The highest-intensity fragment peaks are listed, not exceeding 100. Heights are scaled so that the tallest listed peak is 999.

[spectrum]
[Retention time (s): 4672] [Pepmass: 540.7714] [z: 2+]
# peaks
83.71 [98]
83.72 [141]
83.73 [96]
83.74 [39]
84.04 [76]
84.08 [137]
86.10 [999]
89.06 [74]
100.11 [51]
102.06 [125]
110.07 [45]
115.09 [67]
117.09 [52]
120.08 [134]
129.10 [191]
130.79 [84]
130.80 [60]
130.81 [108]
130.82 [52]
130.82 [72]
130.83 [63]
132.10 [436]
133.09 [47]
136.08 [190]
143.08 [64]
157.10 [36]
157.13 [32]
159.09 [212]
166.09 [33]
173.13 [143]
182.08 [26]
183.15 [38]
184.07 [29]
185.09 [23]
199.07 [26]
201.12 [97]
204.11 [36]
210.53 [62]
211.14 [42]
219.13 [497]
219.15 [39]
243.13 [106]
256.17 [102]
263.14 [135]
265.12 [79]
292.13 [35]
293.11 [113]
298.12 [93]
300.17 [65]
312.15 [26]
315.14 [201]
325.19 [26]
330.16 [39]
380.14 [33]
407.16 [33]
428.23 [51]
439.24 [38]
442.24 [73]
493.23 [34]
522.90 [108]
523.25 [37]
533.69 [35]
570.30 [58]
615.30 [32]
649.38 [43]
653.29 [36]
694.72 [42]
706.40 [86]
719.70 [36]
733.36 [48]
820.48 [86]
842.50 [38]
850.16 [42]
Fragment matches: 132.10 y1, 219.13 y2, 143.08 b2, 256.17 b3, 442.24 b4, 570.30 b5, 733.36 b6, 201.12 y2-H2O, 330.16 y3-H2O, 493.23 y4-H2O, 115.09 a2, 265.12 int. YE-CO, 292.13 int. QY, 293.11 int. YE, 300.17 int. IW, 315.14 int. WQ, 380.14 int. YES, 428.23 int. IWQ, 84.04 imm E-H2O, 86.10 imm L/I, 102.06 imm E, 136.08 imm Y, 159.09 imm W
Candidates, best first: {"AAIWQYESL": "99%"}
Chemical formula: C51H73N11O15 | Calculated mass: 1079.5288 Da | Precursor error: -0.5 ppm | From protein: Presenilin-associated rhomboid-like protein, mitochondrial (PARL, Q9H300) | Location: 116-124 | Protein's organism: Homo sapiens

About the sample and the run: Taxon: Homo sapiens. The sample: material: lung tumor tissue; clinical group: non-small cell lung carcinoma; extract: MHC class I immunoprecipitation (W6/32), eluted peptides. Protease treatment was omitted before the peptides were measured. MS instrument: orbitrap.